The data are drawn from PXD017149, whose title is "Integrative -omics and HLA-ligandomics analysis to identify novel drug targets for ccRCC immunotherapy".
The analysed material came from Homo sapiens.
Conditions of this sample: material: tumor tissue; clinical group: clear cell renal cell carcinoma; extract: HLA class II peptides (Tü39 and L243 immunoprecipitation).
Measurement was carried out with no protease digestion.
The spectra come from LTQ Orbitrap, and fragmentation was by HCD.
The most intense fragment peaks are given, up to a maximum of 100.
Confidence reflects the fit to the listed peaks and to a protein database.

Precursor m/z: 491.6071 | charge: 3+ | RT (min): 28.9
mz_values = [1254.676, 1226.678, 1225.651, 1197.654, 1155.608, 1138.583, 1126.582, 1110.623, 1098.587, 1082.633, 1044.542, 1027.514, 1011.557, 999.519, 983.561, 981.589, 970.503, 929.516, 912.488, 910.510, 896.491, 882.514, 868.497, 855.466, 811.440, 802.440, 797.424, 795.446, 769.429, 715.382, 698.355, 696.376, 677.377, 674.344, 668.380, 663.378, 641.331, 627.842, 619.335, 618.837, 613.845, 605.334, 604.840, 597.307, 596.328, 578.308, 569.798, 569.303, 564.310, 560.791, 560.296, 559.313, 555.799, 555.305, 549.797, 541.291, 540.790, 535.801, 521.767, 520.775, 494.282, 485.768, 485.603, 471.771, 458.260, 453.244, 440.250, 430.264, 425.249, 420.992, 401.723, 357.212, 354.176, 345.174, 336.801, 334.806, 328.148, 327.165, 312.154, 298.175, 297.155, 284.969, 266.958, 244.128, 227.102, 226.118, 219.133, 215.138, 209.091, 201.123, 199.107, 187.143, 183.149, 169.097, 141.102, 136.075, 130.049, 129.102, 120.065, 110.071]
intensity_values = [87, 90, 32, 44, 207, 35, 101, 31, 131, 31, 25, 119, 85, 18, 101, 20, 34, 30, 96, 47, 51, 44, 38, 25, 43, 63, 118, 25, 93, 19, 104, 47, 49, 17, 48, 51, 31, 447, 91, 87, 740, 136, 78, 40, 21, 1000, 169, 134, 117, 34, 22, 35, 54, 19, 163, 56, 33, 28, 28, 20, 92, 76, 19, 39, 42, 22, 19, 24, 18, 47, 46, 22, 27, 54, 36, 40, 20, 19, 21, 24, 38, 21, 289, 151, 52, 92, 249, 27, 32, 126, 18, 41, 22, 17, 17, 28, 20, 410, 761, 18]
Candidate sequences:
#1 KDTLTSRPAQGVVT, 0.99
PTMs: none; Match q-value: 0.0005; Order taken from the database: K1-D2, T5-R7, P8-A9
Fragment matches: 120.07 -> y1; 141.10 -> PA-CO internal; 169.10 -> PA internal; 187.14 -> TL-CO internal; 201.12 -> y2-H2O; 215.14 -> TL internal; 219.13 -> y2; 226.12 -> b2-H2O; 227.10 -> b2-NH3; 244.13 -> b2; 297.16 -> PAQ internal; 327.17 -> b3-H2O; 328.15 -> b3-NH3; 345.17 -> b3; 354.18 -> PAQG internal; 357.21 -> y4-H2O; 401.72 -> b7(2+); 430.26 -> a4; 440.25 -> b4-H2O; 453.24 -> PAQGV internal; 458.26 -> b4; 485.60 -> p-H2O(3+); 485.77 -> b9(2+); 540.79 -> b10-H2O(2+); 541.29 -> b5-H2O; 549.80 -> b10(2+); 569.30 -> b11-H2O(2+); 569.80 -> b11-NH3(2+); 578.31 -> b11(2+); 618.84 -> b12-H2O(2+); 619.34 -> b12-NH3(2+); 627.84 -> b12(2+); 677.38 -> b13(2+); 802.44 -> b7; 896.49 -> y9-H2O; 1098.59 -> b10; 1110.62 -> y11-H2O; 1138.58 -> b11-NH3; 1155.61 -> b11; 1226.68 -> a12; 1254.68 -> b12